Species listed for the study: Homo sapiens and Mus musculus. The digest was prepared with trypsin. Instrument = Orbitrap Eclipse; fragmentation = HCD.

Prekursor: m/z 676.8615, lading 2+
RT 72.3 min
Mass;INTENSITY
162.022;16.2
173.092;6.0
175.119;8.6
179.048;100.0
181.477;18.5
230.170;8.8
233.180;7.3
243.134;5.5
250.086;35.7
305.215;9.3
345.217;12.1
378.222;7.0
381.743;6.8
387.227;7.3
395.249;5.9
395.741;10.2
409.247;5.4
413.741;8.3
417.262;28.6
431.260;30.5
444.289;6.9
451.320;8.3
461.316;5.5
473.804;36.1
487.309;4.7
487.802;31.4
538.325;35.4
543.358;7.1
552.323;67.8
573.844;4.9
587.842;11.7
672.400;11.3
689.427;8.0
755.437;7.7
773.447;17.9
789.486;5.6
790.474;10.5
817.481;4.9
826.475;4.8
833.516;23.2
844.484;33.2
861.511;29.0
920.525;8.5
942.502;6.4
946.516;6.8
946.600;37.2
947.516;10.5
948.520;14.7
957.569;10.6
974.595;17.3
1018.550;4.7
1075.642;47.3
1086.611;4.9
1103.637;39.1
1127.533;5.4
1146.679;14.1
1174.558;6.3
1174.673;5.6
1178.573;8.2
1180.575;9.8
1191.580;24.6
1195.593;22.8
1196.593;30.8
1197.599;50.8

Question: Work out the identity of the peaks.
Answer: 173.092: internal TA, 179.048: y1, 243.134: internal LE, 250.086: y2, 305.215: tag ion, 387.227: b4-NH3 2+, 395.741: b4 2+, 431.260: b5 2+, 461.316: b1, 487.802: b6 2+, 543.358: b2-NH3, 552.323: b7 2+, 587.842: b8 2+, 672.400: b3-NH3, 689.427: b3, 773.447: b4-NH3, 790.474: b4, 833.516: a5, 844.484: b5-NH3, 861.511: b5, 946.600: a6, 957.569: b6-NH3, 974.595: b6, 1075.642: a7, 1086.611: b7-NH3, 1103.637: b7, 1146.679: a8, 1174.673: b8

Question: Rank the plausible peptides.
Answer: (tmtpro)-RVETALEAC(cam), 99%

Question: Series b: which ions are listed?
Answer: b1, b3, b4, b5, b6, b7 and b8.